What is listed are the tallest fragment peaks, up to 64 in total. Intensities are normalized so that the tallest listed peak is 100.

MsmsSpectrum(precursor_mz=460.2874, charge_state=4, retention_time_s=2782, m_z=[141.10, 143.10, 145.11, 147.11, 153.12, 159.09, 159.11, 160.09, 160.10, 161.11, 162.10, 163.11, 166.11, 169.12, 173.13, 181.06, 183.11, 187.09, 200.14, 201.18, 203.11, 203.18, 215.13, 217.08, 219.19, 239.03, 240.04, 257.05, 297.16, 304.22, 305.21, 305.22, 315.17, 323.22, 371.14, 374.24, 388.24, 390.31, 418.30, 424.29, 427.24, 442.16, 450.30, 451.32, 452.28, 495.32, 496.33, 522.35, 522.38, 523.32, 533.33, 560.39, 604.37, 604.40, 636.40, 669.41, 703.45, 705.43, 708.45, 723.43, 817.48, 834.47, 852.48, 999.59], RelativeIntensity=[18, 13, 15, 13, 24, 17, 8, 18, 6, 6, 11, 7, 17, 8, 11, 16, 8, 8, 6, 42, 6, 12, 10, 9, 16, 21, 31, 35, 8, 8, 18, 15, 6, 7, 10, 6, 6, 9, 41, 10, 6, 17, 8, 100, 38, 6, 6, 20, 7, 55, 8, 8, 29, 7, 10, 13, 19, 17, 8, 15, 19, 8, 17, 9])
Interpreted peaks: 159.09 -> imm(W); 305.21 -> tag ion; 390.31 -> a1; 418.30 -> b1; 451.32 -> y1; 604.37 -> b2; 604.40 -> y3-17; 703.45 -> b3; 708.45 -> y4; 817.48 -> b4; 999.59 -> b6-18
Likeliest peptide: [+304.2054]-IWVNISLSGIK[+304.2054]
Match confidence: very strong, 99%
Lower-ranked matches: none found
Formula: C72[13C]14H144N20[15N]2O21
Precursor error: -4.4 ppm
Explained intensity: 27%
Bonds covered: 6 of 10
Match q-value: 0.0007
Protein match: Disabled homolog 2 (Dab2, P98078)
Protein positions: 93-103
Neutral mass: 1837.120 Da

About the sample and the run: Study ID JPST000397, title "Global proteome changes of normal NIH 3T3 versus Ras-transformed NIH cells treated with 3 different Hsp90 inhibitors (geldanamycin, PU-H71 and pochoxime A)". Sample origin: Mus musculus. Experimental condition: material: cultured fibroblast cells; time: 24 h treatment; medium: DMEM with 10% fetal bovine serum; mixed in run: normal NIH-3T3 and Ras-transformed NIH-3T3 cells treated with vehicle (DMSO), geldanamycin, PU-H71 or pochoxime A. Cleavage enzyme: trypsin. Instrument = TripleTOF 5600.